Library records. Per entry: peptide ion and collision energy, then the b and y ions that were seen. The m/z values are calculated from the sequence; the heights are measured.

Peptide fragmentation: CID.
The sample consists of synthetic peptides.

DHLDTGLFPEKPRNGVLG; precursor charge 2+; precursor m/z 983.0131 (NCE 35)
• 288.192; I=0.1 <y3>
• 366.177; I=7.3 <b3>
• 459.256; I=1.5 <y5>
• 481.204; I=19.1 <b4>
• 485.277; I=0.4 <y9²⁺>
• 533.804; I=0.8 <y10²⁺>
• 563.264; I=4.8 <b10²⁺>
• 582.252; I=5.3 <b5>
• 607.338; I=1.7 <y11²⁺>
• 615.357; I=2.4 <y6>
• 627.312; I=2.4 <b11²⁺>
• 639.273; I=8.7 <b6>
• 692.391; I=4.3 <y13²⁺>
• 712.410; I=53.4 <y7>
• 742.915; I=19.8 <y14²⁺>
• 752.357; I=34.9 <b7>
• 753.889; I=4.7 <b13²⁺>
• 800.428; I=12.1 <y15²⁺>
• 810.910; I=9.8 <b14²⁺>
• 839.421; I=2.5 <b15²⁺>
• 840.505; I=31.6 <y8>
• 856.970; I=17.2 <y16²⁺>
• 888.955; I=29.5 <b16²⁺>
• 899.426; I=78.2 <b8>
• 925.500; I=100.0 <y17²⁺>
• 945.497; I=27.1 <b17²⁺>
• 969.548; I=4.0 <y9>

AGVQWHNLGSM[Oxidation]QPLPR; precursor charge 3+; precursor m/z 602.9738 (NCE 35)
• 175.119; I=1.6 <y1>
• 228.134; I=7.6 <b3>
• 241.658; I=5.4 <y4²⁺>
• 272.172; I=19.2 <y2>
• 305.687; I=1.1 <y5²⁺>
• 340.169; I=0.9 <b6²⁺>
• 356.193; I=5.7 <b4>
• 379.205; I=11.1 <y6²⁺>
• 385.256; I=5.1 <y3>
• 422.721; I=9.4 <y7²⁺>
• 451.232; I=11.3 <y8²⁺>
• 453.733; I=12.7 <b8²⁺>
• 482.243; I=100.0 <b9²⁺>
• 482.309; I=100.0 <y4>
• 507.774; I=8.9 <y9²⁺>
• 525.759; I=17.0 <b10²⁺>
• 542.272; I=7.7 <b5>
• 564.795; I=6.2 <y10²⁺>
• 599.277; I=0.3 <b11²⁺>
• 610.367; I=19.8 <y5>
• 633.325; I=14.7 <y11²⁺>
• 663.306; I=81.7 <b12²⁺>
• 679.331; I=6.5 <b6>
• 711.833; I=3.6 <b13²⁺>
• 726.364; I=43.2 <y12²⁺>
• 757.403; I=8.7 <y6>
• 768.375; I=24.0 <b14²⁺>
• 790.394; I=32.7 <y13²⁺>
• 793.374; I=6.1 <b7>
• 816.901; I=5.2 <b15²⁺>
• 839.928; I=5.4 <y14²⁺>
• 844.435; I=8.9 <y7>
• 868.438; I=4.0 <y15²⁺>
• 901.456; I=15.3 <y8>
• 906.458; I=14.1 <b8>
• 963.480; I=7.4 <b9>
• 1014.540; I=1.5 <y9>
• 1050.512; I=6.5 <b10>
• 1128.583; I=1.2 <y10>
• 1197.547; I=2.8 <b11>
• 1265.642; I=0.3 <y11>
• 1325.606; I=1.6 <b12>

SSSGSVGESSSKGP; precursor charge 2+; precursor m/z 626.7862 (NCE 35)
• 262.103; I=0.5 <b3>
• 301.187; I=5.8 <y3>
• 319.125; I=1.0 <b4>
• 388.219; I=12.3 <y4>
• 406.157; I=4.8 <b5>
• 424.211; I=2.6 <y9²⁺>
• 467.727; I=1.9 <y10²⁺>
• 475.251; I=11.3 <y5>
• 496.238; I=1.6 <y11²⁺>
• 505.225; I=15.5 <b6>
• 539.754; I=21.8 <y12²⁺>
• 540.744; I=1.3 <b12²⁺>
• 562.247; I=56.5 <b7>
• 562.283; I=56.5 <y6>
• 583.270; I=1.3 <y13²⁺>
• 691.289; I=20.8 <b8>
• 691.326; I=20.8 <y7>
• 748.347; I=100.0 <y8>
• 778.321; I=5.0 <b9>
• 847.416; I=34.5 <y9>
• 865.353; I=6.0 <b10>
• 934.448; I=6.1 <y10>
• 952.385; I=1.6 <b11>
• 991.469; I=14.2 <y11>
• 1078.501; I=5.9 <y12>

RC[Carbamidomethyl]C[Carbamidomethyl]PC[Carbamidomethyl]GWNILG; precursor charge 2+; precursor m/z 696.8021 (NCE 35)
• 302.207; I=0.8 <y3>
• 317.139; I=0.4 <b2>
• 367.630; I=0.1 <b5²⁺>
• 396.141; I=0.2 <b6²⁺>
• 416.250; I=2.0 <y4>
• 477.170; I=3.3 <b3>
• 489.181; I=0.8 <b7²⁺>
• 546.202; I=4.7 <b8²⁺>
• 574.222; I=0.9 <b4>
• 602.744; I=76.8 <b9²⁺>
• 659.286; I=100.0 <b10²⁺>
• 659.351; I=100.0 <y6>
• 734.253; I=2.6 <b5>
• 791.275; I=1.0 <b6>
• 819.382; I=0.3 <y7>
• 916.435; I=3.6 <y8>
• 977.354; I=7.6 <b7>
• 1076.465; I=0.6 <y9>
• 1091.397; I=3.8 <b8>
• 1204.481; I=7.4 <b9>
• 1236.496; I=0.6 <y10>

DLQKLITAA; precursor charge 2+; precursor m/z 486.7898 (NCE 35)
• 161.092; I=7.0 <y2>
• 229.118; I=14.1 <b2>
• 243.140; I=0.2 <b4²⁺>
• 262.140; I=39.8 <y3>
• 308.705; I=0.1 <y6²⁺>
• 356.224; I=0.9 <b6²⁺>
• 357.177; I=10.8 <b3>
• 372.734; I=14.9 <y7²⁺>
• 375.224; I=9.4 <y4>
• 406.747; I=6.1 <b7²⁺>
• 429.276; I=1.8 <y8²⁺>
• 442.266; I=59.5 <b8²⁺>
• 485.272; I=0.1 <b4>
• 598.356; I=11.6 <b5>
• 616.403; I=26.1 <y6>
• 711.440; I=100.0 <b6>
• 744.461; I=39.6 <y7>
• 812.488; I=30.2 <b7>
• 857.545; I=0.1 <y8>
• 883.525; I=8.0 <b8>

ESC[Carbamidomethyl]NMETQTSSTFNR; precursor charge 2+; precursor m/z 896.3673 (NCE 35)
• 289.162; I=9.7 <y2>
• 377.113; I=1.4 <b3>
• 436.230; I=26.0 <y3>
• 491.155; I=2.7 <b4>
• 521.252; I=0.7 <y9²⁺>
• 537.278; I=44.4 <y4>
• 622.196; I=13.5 <b5>
• 624.310; I=66.0 <y5>
• 651.293; I=0.9 <y11²⁺>
• 708.315; I=2.9 <y12²⁺>
• 711.342; I=80.4 <y6>
• 751.239; I=16.2 <b6>
• 788.330; I=26.5 <y13²⁺>
• 812.390; I=95.8 <y7>
• 831.846; I=2.7 <y14²⁺>
• 852.286; I=14.0 <b7>
• 940.448; I=46.8 <y8>
• 980.345; I=16.8 <b8>
• 1041.496; I=100.0 <y9>
• 1081.392; I=17.4 <b9>
• 1168.425; I=11.2 <b10>
• 1170.539; I=67.6 <y10>
• 1255.457; I=5.1 <b11>
• 1301.579; I=13.2 <y11>
• 1356.504; I=4.2 <b12>
• 1415.622; I=9.0 <y12>
• 1503.573; I=4.6 <b13>
• 1575.653; I=0.2 <y13>
• 1617.616; I=4.4 <b14>

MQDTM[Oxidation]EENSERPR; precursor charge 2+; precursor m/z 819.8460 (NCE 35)
• 260.106; I=0.5 <b2>
• 272.172; I=11.8 <y2>
• 375.133; I=0.3 <b3>
• 379.699; I=2.4 <y6²⁺>
• 428.273; I=23.8 <y3>
• 444.220; I=3.6 <y7²⁺>
• 476.181; I=1.6 <b4>
• 557.315; I=1.7 <y4>
• 632.783; I=100.0 <y10²⁺>
• 644.347; I=2.1 <y5>
• 690.296; I=14.3 <y11²⁺>
• 752.259; I=6.8 <b6>
• 754.326; I=2.7 <y12²⁺>
• 758.390; I=23.3 <y6>
• 881.302; I=4.8 <b7>
• 887.433; I=13.7 <y7>
• 995.344; I=0.6 <b8>
• 1016.476; I=0.7 <y8>
• 1082.376; I=2.8 <b9>
• 1211.419; I=3.8 <b10>
• 1367.520; I=8.5 <b11>

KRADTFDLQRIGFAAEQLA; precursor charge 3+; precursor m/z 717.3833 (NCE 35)
• 203.139; I=0.6 <y2>
• 236.137; I=0.1 <b4²⁺>
• 285.203; I=0.2 <b2>
• 286.661; I=0.1 <b5²⁺>
• 331.198; I=1.2 <y3>
• 356.240; I=0.4 <b3>
• 360.195; I=0.4 <b6²⁺>
• 417.709; I=1.7 <b7²⁺>
• 460.240; I=1.8 <y4>
• 471.267; I=1.8 <b4>
• 474.251; I=1.1 <b8²⁺>
• 531.277; I=2.0 <y5>
• 538.280; I=2.2 <b9²⁺>
• 538.298; I=2.2 <y10²⁺>
• 602.314; I=5.3 <y6>
• 602.328; I=5.3 <y11²⁺>
• 616.331; I=15.2 <b10²⁺>
• 658.870; I=9.2 <y12²⁺>
• 672.873; I=39.7 <b11²⁺>
• 701.383; I=11.4 <b12²⁺>
• 719.383; I=0.1 <b6>
• 749.383; I=2.0 <y7>
• 774.918; I=15.8 <b13²⁺>
• 789.917; I=1.4 <y14²⁺>
• 806.404; I=4.0 <y8>
• 810.436; I=15.7 <b14²⁺>
• 834.410; I=2.0 <b7>
• 840.441; I=1.8 <y15²⁺>
• 845.955; I=28.4 <b15²⁺>
• 910.476; I=27.6 <b16²⁺>
• 919.488; I=2.8 <y9>
• 933.473; I=0.6 <y17²⁺>
• 947.495; I=2.1 <b8>
• 974.505; I=100.0 <b17²⁺>
• 1011.524; I=3.1 <y18²⁺>
• 1031.047; I=2.6 <b18²⁺>
• 1075.553; I=0.8 <b9>
• 1075.589; I=0.8 <y10>
• 1203.648; I=0.3 <y11>
• 1231.654; I=2.7 <b10>
• 1316.732; I=0.2 <y12>
• 1344.738; I=0.1 <b11>
• 1431.759; I=0.1 <y13>
• 1679.875; I=0.1 <y15>

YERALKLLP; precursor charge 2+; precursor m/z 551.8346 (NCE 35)
• 229.155; I=4.4 <y2>
• 292.213; I=1.5 <y5²⁺>
• 293.113; I=2.1 <b2>
• 342.239; I=2.9 <y3>
• 381.219; I=4.1 <b6²⁺>
• 437.761; I=14.9 <b7²⁺>
• 449.214; I=2.4 <b3>
• 470.303; I=2.6 <y8²⁺>
• 470.334; I=2.6 <y4>
• 494.303; I=100.0 <b8²⁺>
• 520.251; I=4.4 <b4>
• 583.418; I=0.5 <y5>
• 633.336; I=10.1 <b5>
• 654.455; I=0.7 <y6>
• 761.430; I=7.4 <b6>
• 874.515; I=11.0 <b7>
• 987.599; I=9.7 <b8>